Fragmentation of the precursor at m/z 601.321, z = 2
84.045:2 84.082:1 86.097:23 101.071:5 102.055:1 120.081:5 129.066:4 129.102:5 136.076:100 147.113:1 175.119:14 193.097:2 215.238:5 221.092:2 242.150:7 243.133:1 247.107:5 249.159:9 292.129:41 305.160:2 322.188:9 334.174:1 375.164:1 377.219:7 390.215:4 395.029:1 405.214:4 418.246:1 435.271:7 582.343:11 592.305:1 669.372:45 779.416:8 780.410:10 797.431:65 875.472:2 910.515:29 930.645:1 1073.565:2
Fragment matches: 175.119 [y1 +R] | 322.188 [y2 +F] | 435.271 [y3 +L] | 582.343 [y4 +F] | 669.372 [y5 +S] | 797.431 [y6 +Q] | 910.515 [y7 +L] | 129.066 [b2 +AG] | 292.129 [b3 +Y] | 405.214 [b4 +L] | 305.160 [y2-NH3] | 418.246 [y3-NH3] | 779.416 [y6-H2O] | 780.410 [y6-NH3] | 390.215 [y6-H2O++] | 101.071 [a2] | 377.219 [a4] | 193.097 [internal GY-CO] | 221.092 [internal GY] | 242.150 [internal LQ] | 334.174 [internal GYL] | 84.045 [immonium Q-NH3] | 86.097 [immonium L/I] | 120.081 [immonium F] | 136.076 [immonium Y]
Proposed sequence: AGYLQSFLFR (firm, 99%)
Modifications: none | Explained intensity: 92% | Bonds covered: 8 of 9 | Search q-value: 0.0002

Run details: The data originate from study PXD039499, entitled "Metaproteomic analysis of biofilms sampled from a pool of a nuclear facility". Sample conditions: organism: biofilm bacterial community (Sphingomonas, Caulobacter, Acidovorax); material: biofilm scraped from pool wall; setting: storage pool for radioactive materials in a nuclear facility. Peptides were generated by digestion with trypsin. The experiment used Q Exactive HF as its mass spectrometer.